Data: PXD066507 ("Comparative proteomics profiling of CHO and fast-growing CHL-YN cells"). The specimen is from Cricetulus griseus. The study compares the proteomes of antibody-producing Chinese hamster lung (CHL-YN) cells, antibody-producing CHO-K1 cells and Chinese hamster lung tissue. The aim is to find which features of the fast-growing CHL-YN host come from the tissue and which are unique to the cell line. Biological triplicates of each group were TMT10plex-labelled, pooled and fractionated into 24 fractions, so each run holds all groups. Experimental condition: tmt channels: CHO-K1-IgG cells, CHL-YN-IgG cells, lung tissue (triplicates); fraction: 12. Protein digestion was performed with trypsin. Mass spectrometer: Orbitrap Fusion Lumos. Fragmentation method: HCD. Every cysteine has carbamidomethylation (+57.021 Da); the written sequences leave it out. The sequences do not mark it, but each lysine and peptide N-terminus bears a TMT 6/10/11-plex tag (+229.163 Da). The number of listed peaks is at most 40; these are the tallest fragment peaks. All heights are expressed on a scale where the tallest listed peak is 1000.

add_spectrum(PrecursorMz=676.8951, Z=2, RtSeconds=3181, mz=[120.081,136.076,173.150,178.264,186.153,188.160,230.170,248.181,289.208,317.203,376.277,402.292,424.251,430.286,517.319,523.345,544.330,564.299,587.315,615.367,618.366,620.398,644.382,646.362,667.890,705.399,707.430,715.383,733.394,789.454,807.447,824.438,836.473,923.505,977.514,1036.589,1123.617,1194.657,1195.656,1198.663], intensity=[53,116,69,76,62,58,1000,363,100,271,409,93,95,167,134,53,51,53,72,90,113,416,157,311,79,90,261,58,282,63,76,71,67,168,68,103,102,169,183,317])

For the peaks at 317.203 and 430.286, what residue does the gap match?
Spacing 113.083 -> leucine or isoleucine (L/I), residue mass 113.084.

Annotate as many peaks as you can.
376.277 → y1 +K
523.345 → y2 +F
620.398 → y3 +P
707.430 → y4 +S
836.473 → y5 +E
923.505 → y6 +S
1036.589 → y7 +L
317.203 → b1 +S
430.286 → b2 +L
517.319 → b3 +S
646.362 → b4 +E
733.394 → b5 +S
977.514 → b7 +PF
715.383 → b5-H2O
289.208 → a1
402.292 → a2
618.366 → a4
705.399 → a5
667.890 → precursor-H2O++
120.081 → Imm-F
230.170 → cleaved tag

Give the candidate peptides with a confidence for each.
SLSESPFK
ID confidence: 0.99
Runners-up: n/a